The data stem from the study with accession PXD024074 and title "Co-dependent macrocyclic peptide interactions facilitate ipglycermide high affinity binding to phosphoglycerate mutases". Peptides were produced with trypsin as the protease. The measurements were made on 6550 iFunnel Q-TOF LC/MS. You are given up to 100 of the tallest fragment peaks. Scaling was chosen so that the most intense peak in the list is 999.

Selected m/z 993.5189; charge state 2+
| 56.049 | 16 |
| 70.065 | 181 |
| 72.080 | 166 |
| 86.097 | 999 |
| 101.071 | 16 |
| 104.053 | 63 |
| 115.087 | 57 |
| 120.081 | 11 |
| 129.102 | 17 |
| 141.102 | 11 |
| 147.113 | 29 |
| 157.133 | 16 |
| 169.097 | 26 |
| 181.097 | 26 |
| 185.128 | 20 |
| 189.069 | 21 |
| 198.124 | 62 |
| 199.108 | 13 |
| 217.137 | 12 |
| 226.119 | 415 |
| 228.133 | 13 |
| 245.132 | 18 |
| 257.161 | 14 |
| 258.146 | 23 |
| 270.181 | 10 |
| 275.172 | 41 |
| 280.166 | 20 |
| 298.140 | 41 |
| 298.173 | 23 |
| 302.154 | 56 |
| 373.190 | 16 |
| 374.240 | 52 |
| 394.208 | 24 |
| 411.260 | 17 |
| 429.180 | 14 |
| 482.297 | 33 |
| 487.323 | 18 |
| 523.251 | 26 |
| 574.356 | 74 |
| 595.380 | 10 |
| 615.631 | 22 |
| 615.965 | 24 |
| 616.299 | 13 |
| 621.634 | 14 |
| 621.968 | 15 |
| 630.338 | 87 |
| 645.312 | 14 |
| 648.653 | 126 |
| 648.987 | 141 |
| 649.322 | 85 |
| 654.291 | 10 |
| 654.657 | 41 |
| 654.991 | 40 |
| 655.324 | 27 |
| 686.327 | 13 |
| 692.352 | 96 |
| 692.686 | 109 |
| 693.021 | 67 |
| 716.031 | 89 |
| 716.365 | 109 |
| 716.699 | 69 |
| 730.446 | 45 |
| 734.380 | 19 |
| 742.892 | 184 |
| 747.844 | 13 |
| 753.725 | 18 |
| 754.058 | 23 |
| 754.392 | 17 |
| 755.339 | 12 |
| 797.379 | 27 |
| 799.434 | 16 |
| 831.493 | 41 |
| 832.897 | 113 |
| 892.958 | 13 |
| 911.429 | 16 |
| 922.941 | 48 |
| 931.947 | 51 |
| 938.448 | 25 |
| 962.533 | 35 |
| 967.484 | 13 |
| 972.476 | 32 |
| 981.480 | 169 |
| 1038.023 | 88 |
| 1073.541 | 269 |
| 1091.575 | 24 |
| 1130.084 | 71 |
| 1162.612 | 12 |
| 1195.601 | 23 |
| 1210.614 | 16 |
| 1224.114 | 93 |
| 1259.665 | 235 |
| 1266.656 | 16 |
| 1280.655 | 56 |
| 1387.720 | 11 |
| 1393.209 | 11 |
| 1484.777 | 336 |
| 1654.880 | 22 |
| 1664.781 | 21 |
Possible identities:
#1 AIM(+15.99)GLPQPAEMTGVSIVQK (prob. 99%)
Theoretical neutral mass: 1985.0326 Da | Precursor mass error: -4.7 ppm | Intensity explained: 56% | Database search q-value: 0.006 | Source protein: 2,3-bisphosphoglycerate-independent phosphoglycerate mutase (ipgm-1, G5EFZ1) | Position in protein: 520-538 | Order not fixed by the main ion series: A1-I2, G13-V14
Peak identities: Imm-P at 70.065, Imm-V at 72.080, Imm-L/I at 86.097, Imm-Q at 101.071, Imm-M at 104.053, y1-H2O at 129.102, int PA-CO at 141.102, y1 at 147.113, a2 at 157.133, int PA at 169.097, b2 at 185.128, int PQ-CO at 198.124, int PQ at 226.119, int VQ at 228.133, y2-H2O at 257.161, y2-NH3 at 258.146, y2 at 275.172, int PAE at 298.140, y3 at 374.240, int PQPA at 394.208, int PAEM at 429.180, y4 at 487.323, int PQPAE at 523.251, y5 at 574.356, y12^2 at 630.338, int PQPAEM at 654.291, y7 at 730.446, y14-NH3^2 at 734.380, y14^2 at 742.892, y15^2 at 799.434, y8 at 831.493, y9 at 962.533, y10 at 1091.575, y11 at 1162.612, y12 at 1259.665, y13 at 1387.720, y14 at 1484.777, y16 at 1654.880